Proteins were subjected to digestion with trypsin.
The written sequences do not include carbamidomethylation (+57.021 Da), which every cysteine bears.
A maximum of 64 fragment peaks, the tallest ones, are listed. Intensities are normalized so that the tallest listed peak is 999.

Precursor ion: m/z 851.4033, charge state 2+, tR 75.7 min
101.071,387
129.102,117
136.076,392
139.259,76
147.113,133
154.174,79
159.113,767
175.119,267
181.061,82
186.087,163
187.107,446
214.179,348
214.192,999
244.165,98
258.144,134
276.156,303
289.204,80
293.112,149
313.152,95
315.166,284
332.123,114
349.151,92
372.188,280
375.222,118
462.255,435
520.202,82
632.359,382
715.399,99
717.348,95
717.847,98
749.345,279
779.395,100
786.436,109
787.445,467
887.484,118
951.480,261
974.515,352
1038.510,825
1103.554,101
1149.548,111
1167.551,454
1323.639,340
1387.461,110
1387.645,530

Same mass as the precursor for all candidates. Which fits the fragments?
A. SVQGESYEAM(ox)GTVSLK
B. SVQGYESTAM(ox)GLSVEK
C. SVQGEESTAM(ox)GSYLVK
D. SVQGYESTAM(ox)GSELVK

Result: B, SVQGYESTAM(ox)GLSVEK.

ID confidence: 99%
Identified fragments:
Imm-Q	101.071
y1-18	129.102
Imm-Y	136.076
y1	147.113
a2	159.113
int(QG)	186.087
b2	187.107
y2-18	258.144
y2	276.156
int(YE)	293.112
b3	315.166
int(QGY)	349.151
b4	372.188
y3	375.222
y4	462.255
y6	632.359
y7-64	715.399
y14-18^2	749.345
y7	779.395
y8-64	786.436
y9-64	887.484
y9	951.480
y10-64	974.515
y10	1038.510
y11-64	1103.554
y11-18	1149.548
y11	1167.551
y13-64	1323.639
y13	1387.645